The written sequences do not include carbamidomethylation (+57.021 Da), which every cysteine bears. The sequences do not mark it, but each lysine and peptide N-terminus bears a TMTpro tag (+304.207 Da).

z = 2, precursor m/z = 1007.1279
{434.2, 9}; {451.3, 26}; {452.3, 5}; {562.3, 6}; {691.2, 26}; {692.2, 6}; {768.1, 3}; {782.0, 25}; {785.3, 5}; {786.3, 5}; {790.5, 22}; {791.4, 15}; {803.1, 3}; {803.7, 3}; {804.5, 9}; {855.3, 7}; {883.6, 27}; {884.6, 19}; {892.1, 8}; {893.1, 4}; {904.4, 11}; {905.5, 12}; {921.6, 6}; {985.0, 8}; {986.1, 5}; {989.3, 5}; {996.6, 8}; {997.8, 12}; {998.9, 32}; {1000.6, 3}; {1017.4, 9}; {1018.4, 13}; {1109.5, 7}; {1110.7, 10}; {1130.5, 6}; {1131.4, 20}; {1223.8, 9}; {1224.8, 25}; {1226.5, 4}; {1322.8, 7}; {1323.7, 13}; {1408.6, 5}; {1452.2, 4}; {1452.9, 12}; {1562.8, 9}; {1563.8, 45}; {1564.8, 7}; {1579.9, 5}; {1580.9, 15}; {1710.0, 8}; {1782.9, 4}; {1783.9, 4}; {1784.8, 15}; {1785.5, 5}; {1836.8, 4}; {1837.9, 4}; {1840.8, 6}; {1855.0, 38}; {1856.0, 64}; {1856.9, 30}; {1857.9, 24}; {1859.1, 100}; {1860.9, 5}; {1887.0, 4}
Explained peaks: 434.2 is b1 | 451.3 is y1 | 452.3 is y1 isotope | 562.3 is b2 | 691.2 is b3 | 692.2 is b3 isotope | 790.5 is b4 | 791.4 is b4 isotope | 883.6 is y2 | 884.6 is y2 isotope | 904.4 is b5 | 996.6 is y3 | 1000.6 is b6-NH3 | 1017.4 is b6 | 1130.5 is b7 | 1223.8 is y5 | 1322.8 is y6 | 1562.8 is b8 | 1579.9 is y8
Likeliest peptide: EQEVNILKK
Match confidence: 99%
Intensity explained: 26%
Cleavages seen: 8 of 8
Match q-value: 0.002
Protein's organism: Homo sapiens
Neutral mass: 2012.241 Da
Residues the ladder does not order: none

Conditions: Taxonomy: Homo sapiens. Protease for the digest: trypsin. Spectra were acquired by CID fragmentation; the instrument was Orbitrap Fusion Lumos. Fragments were measured at unit resolution, so match them within 0.5 m/z.